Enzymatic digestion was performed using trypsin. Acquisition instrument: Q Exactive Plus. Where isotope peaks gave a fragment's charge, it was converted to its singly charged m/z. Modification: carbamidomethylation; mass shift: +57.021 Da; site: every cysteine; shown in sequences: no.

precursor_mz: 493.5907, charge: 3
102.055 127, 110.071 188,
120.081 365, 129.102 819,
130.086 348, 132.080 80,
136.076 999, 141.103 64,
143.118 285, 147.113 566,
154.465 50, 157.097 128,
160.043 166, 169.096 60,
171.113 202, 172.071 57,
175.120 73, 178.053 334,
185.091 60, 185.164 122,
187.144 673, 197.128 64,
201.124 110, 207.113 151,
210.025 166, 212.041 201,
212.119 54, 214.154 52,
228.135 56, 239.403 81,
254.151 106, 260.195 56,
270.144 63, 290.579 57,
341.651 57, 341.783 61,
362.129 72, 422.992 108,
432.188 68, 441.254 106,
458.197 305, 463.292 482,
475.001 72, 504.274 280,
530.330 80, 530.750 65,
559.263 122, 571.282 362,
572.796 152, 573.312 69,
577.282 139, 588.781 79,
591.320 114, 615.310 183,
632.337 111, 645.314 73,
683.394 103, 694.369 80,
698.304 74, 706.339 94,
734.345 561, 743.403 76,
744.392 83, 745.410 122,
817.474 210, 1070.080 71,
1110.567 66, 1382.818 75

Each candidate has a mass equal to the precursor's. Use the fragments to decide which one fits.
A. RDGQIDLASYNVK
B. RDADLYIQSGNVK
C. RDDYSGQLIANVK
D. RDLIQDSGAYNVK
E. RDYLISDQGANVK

Option B, RDADLYIQSGNVK. Looking at matched b and y ions, we get 1 for A, 7 for B, 1 for C, 1 for D and 1 for E.

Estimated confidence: 95%
Fragment annotation: {"129.10": "y1-H2O", "130.09": "y1-NH3", "136.08": "imm. Y", "147.11": "y1", "458.20": "b4", "504.27": "y5", "571.28": "b5", "615.31": "y6-NH3", "632.34": "y6", "734.35": "b6", "745.41": "y7"}